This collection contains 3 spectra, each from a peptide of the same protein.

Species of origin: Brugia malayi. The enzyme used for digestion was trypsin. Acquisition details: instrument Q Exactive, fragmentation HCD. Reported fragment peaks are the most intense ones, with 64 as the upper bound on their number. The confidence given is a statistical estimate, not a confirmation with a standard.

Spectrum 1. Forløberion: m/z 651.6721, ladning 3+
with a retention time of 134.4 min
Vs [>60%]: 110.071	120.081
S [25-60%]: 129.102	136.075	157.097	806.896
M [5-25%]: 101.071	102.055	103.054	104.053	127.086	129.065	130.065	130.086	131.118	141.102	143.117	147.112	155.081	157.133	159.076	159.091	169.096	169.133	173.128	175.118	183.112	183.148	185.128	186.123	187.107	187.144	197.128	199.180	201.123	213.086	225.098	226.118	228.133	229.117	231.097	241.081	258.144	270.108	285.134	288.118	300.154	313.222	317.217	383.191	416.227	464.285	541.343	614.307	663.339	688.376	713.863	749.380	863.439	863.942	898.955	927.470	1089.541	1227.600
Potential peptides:
1) VGALDATVHQAMASHFGIK, 0.99
Identified fragments: 101.071 (imm Q), 104.053 (imm M), 110.071 (imm H), 120.081 (imm F), 129.065 (int GA), 129.102 (a2), 130.086 (y1-NH3), 147.112 (y1), 157.097 (b2), 157.133 (int AL-CO), 159.076 (int AS), 173.128 (int TV-CO), 183.112 (int TV-H2O), 185.128 (int AL), 201.123 (int TV), 225.098 (int SH), 228.133 (b3), 229.117 (int LD), 270.108 (int DAT-H2O), 285.134 (int HF), 288.118 (int DAT), 300.154 (int ALD), 317.217 (y3), 464.285 (y4), 663.339 (y12^2+), 688.376 (y6), 713.863 (y13^2+), 749.380 (y14^2+), 806.896 (y15^2+), 863.439 (y16^2+), 863.942 (y16^2+ 13C), 898.955 (y17^2+), 927.470 (y18^2+), 1089.541 (y10)

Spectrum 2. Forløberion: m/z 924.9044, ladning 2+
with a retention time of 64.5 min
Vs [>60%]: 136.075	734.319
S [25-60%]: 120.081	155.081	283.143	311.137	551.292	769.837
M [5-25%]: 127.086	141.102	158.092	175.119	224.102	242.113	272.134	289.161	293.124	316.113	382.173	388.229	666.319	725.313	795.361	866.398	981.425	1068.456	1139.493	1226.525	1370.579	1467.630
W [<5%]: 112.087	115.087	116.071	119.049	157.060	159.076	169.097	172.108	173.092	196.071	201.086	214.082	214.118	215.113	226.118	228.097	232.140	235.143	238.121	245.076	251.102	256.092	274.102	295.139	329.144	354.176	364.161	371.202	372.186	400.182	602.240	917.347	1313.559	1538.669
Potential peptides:
1) YFAPGSSASDAEDYVGGR, 0.99
Identified fragments: 112.087 (imm R-NH3), 120.081 (imm F), 127.086 (int PG-CO), 136.075 (imm Y), 141.102 (int AP-CO), 155.081 (int PG), 158.092 (y1-NH3), 159.076 (int SA), 169.097 (int AP), 173.092 (int AE-CO), 175.119 (y1), 201.086 (int AE), 214.118 (int VGG), 215.113 (y2-NH3), 224.102 (int PGS-H2O), 226.118 (int APG), 232.140 (y2), 242.113 (int PGS), 245.076 (int ED), 256.092 (int ASD-H2O), 272.134 (y3-NH3), 274.102 (int ASD), 283.143 (a2), 289.161 (y3), 311.137 (b2), 316.113 (int DAE), 329.144 (int PGSS), 364.161 (b3-H2O), 371.202 (y4-NH3), 382.173 (b3), 388.229 (y4), 400.182 (int PGSSA), 551.292 (y5), 666.319 (y6), 725.313 (y15-H2O^2+), 734.319 (y15^2+), 769.837 (y16^2+), 795.361 (y7), 866.398 (y8), 981.425 (y9), 1068.456 (y10), 1139.493 (y11), 1226.525 (y12), 1313.559 (y13), 1370.579 (y14), 1467.630 (y15), 1538.669 (y16)

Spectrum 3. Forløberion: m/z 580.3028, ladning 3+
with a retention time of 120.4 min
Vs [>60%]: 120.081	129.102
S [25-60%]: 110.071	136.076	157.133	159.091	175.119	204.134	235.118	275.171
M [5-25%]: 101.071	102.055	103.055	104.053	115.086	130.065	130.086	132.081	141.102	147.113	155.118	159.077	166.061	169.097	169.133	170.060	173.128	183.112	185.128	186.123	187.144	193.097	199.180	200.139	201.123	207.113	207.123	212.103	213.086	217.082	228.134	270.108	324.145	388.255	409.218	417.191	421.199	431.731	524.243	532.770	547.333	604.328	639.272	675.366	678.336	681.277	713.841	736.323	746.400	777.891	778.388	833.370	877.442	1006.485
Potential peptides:
1) ALKPHWEMAASELAGK, 0.99
Identified fragments: 102.055 (imm E), 104.053 (imm M), 110.071 (imm H), 129.102 (y1-H2O), 130.086 (y1-NH3), 147.113 (y1), 157.133 (a2), 159.091 (imm W), 185.128 (b2), 186.123 (y2-H2O), 204.134 (y2), 275.171 (y3), 388.255 (y4), 421.199 (int PHW), 431.731 (b7^2+), 532.770 (b9^2+), 547.333 (b5), 604.328 (y6), 675.366 (y7), 681.277 (int PHWEM), 713.841 (y13^2+), 746.400 (y8), 777.891 (y14^2+), 778.388 (y14^2+ 13C), 877.442 (y9), 1006.485 (y10)

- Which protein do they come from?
  Protein disulfide-isomerase A6 homolog (bma-pdi-6, A0A0H5S7C9).

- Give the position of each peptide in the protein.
  ALKPHWEMAASELAGK (189-204), VGALDATVHQAMASHFGIK (207-225), YFAPGSSASDAEDYVGGR (232-249).

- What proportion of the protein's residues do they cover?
  Sequence coverage is 12% (53 of 435 residues).